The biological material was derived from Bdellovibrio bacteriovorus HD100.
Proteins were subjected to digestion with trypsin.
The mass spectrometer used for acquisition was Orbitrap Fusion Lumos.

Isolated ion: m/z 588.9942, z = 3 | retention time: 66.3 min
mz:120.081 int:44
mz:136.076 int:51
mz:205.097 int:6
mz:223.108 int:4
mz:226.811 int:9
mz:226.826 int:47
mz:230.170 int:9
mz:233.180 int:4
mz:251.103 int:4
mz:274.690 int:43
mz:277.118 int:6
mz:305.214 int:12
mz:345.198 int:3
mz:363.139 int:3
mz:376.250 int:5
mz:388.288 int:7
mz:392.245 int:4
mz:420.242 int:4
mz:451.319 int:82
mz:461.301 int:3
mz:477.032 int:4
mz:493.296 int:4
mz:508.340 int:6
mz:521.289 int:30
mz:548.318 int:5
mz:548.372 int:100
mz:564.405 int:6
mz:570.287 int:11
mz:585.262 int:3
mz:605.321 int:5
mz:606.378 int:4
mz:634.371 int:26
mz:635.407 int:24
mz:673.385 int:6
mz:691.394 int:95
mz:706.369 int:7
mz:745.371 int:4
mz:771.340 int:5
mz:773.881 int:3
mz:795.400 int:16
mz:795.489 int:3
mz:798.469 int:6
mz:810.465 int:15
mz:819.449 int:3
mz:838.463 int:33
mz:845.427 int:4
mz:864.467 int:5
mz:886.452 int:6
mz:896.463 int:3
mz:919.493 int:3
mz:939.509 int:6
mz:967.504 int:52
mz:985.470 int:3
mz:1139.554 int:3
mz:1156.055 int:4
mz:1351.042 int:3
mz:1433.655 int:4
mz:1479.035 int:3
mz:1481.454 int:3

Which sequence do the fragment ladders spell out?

Taking the precursor at m/z 588.9942 with its charge of 3+, we get a neutral mass of 1763.961 Da.

The y series goes from the C-terminus, and its starting value is water plus a proton (19.018):
y1 451.319: +432.301 = K(+304.21)
y2 548.372: +97.053 = P
y3 635.407: +87.035 = S
y4 798.469: +163.062 = Y
Step from the last y ion to MH+: 966.50 = a gap that this step does not resolve

From the N-terminus, the b series, with one proton (1.007) as its origin:
b1 392.245: +391.238 = S with the terminal +304.21
b2 521.289: +129.044 = E
b3 634.371: +113.082 = L/I
b4 691.394: +57.023 = G
b5 838.463: +147.069 = F
b6 967.504: +129.041 = E

Assigned peptide (+304.21)-SELGFEYSPK(+304.21), theoretical mass 1763.959 Da. The steps do not tell L from I, so the letters chosen there are not shown by the ladders.

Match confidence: very strong
Peaks accounted for:
- 548.372: y2+
- 691.394: b4+
- 451.319: y1+
- 967.504: b6+
- 136.076: immonium Y
- 120.081: immonium F
- 274.690: y2++
- 838.463: b5+
- 521.289: b2+
- 634.371: b3+
- 635.407: y3+
- 810.465: a5+
- 305.214: cleaved tag
- 798.469: y4+
- 939.509: a6+
- 673.385: b4-H2O+
- 277.118: int FE
- 205.097: int GF
- 392.245: b1+
- 606.378: a3+
- 493.296: a2+
- 223.108: int YS-CO
- 251.103: int YS